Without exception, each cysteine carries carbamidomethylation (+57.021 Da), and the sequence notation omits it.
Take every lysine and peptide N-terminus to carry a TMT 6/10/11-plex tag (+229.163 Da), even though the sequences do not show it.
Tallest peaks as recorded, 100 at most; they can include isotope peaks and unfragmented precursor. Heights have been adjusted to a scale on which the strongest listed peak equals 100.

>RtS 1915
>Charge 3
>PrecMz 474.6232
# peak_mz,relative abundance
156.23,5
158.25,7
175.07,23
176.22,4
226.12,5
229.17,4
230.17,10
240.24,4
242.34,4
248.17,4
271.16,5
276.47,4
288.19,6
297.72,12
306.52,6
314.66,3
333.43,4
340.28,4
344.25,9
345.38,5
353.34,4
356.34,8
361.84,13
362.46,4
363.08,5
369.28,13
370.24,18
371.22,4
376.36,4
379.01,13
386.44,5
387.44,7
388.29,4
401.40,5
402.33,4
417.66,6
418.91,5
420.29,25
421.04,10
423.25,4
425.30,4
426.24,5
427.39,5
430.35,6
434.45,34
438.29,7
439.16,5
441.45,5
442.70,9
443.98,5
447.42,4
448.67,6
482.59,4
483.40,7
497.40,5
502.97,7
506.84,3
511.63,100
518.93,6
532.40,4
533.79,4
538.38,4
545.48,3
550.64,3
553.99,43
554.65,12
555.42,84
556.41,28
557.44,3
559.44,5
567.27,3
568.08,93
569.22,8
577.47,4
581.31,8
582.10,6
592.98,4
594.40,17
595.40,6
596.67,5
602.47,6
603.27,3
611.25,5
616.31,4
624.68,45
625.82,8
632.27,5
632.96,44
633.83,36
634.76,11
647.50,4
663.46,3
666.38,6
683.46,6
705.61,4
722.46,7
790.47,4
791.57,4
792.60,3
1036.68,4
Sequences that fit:
* RPQQQPGILR | 0.99
PTMs: only the fixed ones
Calculated monoisotopic mass: 1420.8466 Da
Explained intensity: 44%
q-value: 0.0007
Source protein: Protein transport protein Sec61 subunit beta (PECAL_1P10800, A0A8J2WQC4)
Residues: 38-47
Precursor neutral mass: 1420.848 Da
Residues whose order the peaks leave open: P6-G7
Assignments: 175.07 = y1 | 288.19 = y2 | 370.24 = b4²⁺ | 401.40 = y3 | 434.45 = b5²⁺ | 483.40 = b2 | 511.63 = b7²⁺ | 555.42 = y5 | 556.41 = y5 isotope | 568.08 = b8²⁺ | 594.40 = b3-NH3 | 595.40 = b3-NH3 isotope | 624.68 = b9²⁺ | 683.46 = y6 | 1036.68 = y9

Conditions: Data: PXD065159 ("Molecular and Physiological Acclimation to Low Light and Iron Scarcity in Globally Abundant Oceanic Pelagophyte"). Species of origin: Pelagomonas calceolata. Sample details: strain: CCMP1756; material: cells; medium: Aquil synthetic seawater; mixed conditions: iron replete, deplete and resupply at high and low light, day and night, plus pooled reference; fraction: 3. Peptides were generated by digestion with trypsin. Fragmentation: CID; instrument: LTQ Orbitrap Velos. Fragment m/z values are accurate only to about 0.5.